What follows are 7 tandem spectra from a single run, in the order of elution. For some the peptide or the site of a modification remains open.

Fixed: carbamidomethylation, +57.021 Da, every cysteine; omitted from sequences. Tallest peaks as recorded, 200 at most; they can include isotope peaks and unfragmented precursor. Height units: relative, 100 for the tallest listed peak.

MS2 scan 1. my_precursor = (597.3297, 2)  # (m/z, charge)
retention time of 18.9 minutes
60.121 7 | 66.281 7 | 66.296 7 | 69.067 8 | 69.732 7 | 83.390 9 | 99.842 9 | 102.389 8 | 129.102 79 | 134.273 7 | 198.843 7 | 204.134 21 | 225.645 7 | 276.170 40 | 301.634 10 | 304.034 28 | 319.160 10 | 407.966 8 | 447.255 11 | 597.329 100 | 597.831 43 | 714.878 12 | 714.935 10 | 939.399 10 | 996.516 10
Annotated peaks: {"129.102": "y1-H2O", "204.134": "y2", "276.170": "b2", "319.160": "y3", "447.255": "y4", "597.329": "precursor²⁺", "597.831": "precursor²⁺ isotope"}
Peptide call: FKGSVEVKDGK
Chance of being right: 0.90
Also possible: nothing close
Mods: none | Cleavages seen: 4 of 10

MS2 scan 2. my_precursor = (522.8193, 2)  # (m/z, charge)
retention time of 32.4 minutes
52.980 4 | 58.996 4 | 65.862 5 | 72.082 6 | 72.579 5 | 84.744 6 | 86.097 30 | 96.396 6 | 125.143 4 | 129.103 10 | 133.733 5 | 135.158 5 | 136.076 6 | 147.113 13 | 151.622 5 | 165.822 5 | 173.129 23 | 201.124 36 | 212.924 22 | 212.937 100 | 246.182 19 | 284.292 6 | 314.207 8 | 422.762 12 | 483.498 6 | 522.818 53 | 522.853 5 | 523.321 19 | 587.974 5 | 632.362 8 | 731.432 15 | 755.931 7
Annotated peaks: {"72.082": "imm. V", "86.097": "imm. L/I", "129.103": "y1-H2O", "147.113": "y1", "173.129": "a2", "201.124": "b2", "246.182": "y2", "314.207": "b3", "422.762": "y7²⁺", "522.818": "precursor²⁺", "523.321": "precursor²⁺ isotope", "632.362": "y5", "731.432": "y6"}
Peptide call: SLIVKEEVK
Chance of being right: 0.99
Also possible: nothing close
Mods: none | Cleavages seen: 5 of 8

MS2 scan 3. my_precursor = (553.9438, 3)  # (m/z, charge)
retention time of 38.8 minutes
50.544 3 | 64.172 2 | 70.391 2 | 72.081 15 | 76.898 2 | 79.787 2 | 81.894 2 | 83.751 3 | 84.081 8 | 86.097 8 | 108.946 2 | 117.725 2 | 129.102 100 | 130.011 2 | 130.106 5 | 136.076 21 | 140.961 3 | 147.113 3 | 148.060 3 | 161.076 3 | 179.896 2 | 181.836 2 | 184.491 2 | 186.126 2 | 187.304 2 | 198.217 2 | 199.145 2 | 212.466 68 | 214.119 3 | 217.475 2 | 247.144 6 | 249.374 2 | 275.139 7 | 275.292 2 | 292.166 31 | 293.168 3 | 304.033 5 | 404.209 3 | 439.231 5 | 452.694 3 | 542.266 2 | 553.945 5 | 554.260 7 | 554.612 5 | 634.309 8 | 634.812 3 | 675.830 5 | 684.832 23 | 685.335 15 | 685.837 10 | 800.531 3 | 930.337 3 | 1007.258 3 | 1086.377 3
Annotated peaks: {"84.081": "imm. K-NH3", "86.097": "imm. L/I", "136.076": "imm. Y", "275.139": "b2-NH3", "292.166": "b2", "293.168": "b2 isotope", "404.209": "y6²⁺", "439.231": "y3", "553.945": "precursor³⁺", "634.309": "y10²⁺", "634.812": "y10²⁺ isotope", "675.830": "y11-H2O²⁺", "684.832": "y11²⁺", "685.335": "y11²⁺ isotope", "685.837": "y11²⁺ 2nd isotope"}
Peptide call: YKTTMIDRPDYTR
Chance of being right: 0.90
Also possible: nothing close
Mods: none | Cleavages seen: 4 of 12

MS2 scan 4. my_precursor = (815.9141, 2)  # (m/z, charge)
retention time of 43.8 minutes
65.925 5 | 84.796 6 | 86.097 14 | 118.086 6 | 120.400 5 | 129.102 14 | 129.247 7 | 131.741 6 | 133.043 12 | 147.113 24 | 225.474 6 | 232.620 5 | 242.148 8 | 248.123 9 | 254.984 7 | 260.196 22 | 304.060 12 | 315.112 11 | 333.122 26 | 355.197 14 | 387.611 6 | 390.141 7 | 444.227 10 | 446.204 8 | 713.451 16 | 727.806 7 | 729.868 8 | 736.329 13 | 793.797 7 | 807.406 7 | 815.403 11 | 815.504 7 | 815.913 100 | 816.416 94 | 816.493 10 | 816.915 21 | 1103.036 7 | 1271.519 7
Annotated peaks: {"86.097": "imm. L/I", "129.102": "y1-H2O", "133.043": "imm. C(cam)", "147.113": "y1", "242.148": "internal-IGA", "260.196": "y2", "315.112": "b3-H2O", "333.122": "b3", "446.204": "b4", "729.868": "y14²⁺", "807.406": "precursor-NH3²⁺", "815.913": "precursor²⁺", "816.416": "precursor²⁺ isotope", "816.915": "precursor²⁺ 2nd isotope"}
Peptide call: ATCIGANHSSATSLLK
Chance of being right: 0.90
Also possible: nothing close
Mods: only the fixed ones | Cleavages seen: 5 of 15

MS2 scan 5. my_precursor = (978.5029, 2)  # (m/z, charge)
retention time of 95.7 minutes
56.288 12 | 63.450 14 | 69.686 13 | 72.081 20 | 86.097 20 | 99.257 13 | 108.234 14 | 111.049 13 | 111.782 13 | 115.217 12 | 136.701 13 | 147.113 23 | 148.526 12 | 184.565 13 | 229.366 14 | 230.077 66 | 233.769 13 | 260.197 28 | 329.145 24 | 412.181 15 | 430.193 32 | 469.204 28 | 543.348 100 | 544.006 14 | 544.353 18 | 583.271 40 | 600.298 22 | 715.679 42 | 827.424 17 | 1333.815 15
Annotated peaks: {"72.081": "imm. V", "86.097": "imm. L/I", "147.113": "y1", "230.077": "b2", "260.197": "y2", "329.145": "b3", "412.181": "b4-H2O", "430.193": "b4", "469.204": "b5-H2O", "543.348": "y5", "544.353": "y5 isotope", "583.271": "b6-NH3", "600.298": "b6", "827.424": "b8"}
Peptide call: DNVTGLNLEDPSSAPSVIK
Chance of being right: 0.90
Also possible: nothing close
Mods: none | Cleavages seen: 8 of 18

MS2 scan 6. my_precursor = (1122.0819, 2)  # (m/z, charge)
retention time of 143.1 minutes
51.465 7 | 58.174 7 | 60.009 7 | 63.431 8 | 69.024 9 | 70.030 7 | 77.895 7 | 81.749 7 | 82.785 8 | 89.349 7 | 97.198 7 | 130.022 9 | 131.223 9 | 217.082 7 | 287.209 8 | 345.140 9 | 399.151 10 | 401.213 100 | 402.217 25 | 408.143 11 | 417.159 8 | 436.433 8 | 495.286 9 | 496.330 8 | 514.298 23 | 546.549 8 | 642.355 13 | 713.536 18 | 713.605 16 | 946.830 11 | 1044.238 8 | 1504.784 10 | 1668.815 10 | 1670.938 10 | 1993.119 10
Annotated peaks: {"345.140": "internal-SEQ", "399.151": "b4-H2O", "401.213": "y3", "402.217": "y3 isotope", "417.159": "b4", "514.298": "y4", "642.355": "y5"}
Peptide call: EASEQFSADLLPSLLQLPER
Chance of being right: 0.60
Also possible: something unlisted (prob. 0.40)

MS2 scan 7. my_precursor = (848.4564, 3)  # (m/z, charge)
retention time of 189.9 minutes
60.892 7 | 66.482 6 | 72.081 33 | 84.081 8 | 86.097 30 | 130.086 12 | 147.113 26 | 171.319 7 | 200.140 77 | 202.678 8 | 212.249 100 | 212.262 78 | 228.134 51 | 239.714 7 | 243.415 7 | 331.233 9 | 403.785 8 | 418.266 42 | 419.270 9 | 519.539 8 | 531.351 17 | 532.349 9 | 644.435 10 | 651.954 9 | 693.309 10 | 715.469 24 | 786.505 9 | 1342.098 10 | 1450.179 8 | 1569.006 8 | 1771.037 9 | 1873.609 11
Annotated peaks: {"72.081": "imm. V", "84.081": "imm. K-NH3", "86.097": "imm. L/I", "130.086": "y1-NH3", "147.113": "y1", "200.140": "a2", "228.134": "b2", "331.233": "y3", "418.266": "y4", "419.270": "y4 isotope", "531.351": "y5", "644.435": "y6", "715.469": "y7", "786.505": "y8"}
Peptide call: NIPMFNDDIQGTGAVALAALLSAIK
Chance of being right: 0.90
Also possible: nothing close
Mods: none | Cleavages seen: 8 of 24

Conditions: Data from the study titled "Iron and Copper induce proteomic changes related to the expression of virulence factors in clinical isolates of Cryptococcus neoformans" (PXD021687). Material from Cryptococcus neoformans VNI was analysed. Sample details: strain: clinical isolate 2807 (VNI); material: cytoplasmic protein extract of yeast cells; medium: minimal medium. Protease: trypsin. Tandem mass spectra were obtained on Q Exactive HF.